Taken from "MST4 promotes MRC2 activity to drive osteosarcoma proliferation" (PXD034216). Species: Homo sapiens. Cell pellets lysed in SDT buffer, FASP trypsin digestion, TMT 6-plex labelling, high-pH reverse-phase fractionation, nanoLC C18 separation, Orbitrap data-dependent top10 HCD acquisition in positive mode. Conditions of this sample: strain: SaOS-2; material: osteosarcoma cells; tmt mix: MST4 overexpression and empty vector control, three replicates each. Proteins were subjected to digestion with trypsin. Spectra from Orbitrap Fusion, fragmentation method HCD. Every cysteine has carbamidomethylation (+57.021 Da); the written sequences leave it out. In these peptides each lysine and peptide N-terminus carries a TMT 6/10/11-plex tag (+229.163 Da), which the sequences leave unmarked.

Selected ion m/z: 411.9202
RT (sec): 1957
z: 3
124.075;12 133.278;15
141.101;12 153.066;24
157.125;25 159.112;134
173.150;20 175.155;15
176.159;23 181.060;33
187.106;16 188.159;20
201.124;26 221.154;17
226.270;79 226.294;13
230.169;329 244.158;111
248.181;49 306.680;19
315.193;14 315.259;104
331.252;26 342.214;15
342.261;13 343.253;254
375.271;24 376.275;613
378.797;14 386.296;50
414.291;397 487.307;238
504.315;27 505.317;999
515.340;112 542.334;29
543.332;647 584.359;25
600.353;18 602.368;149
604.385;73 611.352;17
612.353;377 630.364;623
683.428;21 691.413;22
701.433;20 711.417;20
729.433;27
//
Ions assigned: y1 376.28, y2 505.32, y3 604.39, y4 691.41, b1 343.25, b2 414.29, b3 543.33, b4 630.36, b5 729.43, y2-H2O 487.31, y2-H2O++ 244.16, b4-H2O 612.35, b5-H2O 711.42, a1 315.26, a2 386.30, a3 515.34, a4 602.37, a5 701.43, internal-SV-CO 159.11, internal-SV 187.11, tag ion 230.17
Call: LAESVEK
Chance of being right: 99%
Calculated mass: 1232.7382 Da; Precursor error: +0.5 ppm; Explained intensity: 89%; Organism: Homo sapiens; Residues whose order the peaks leave open: none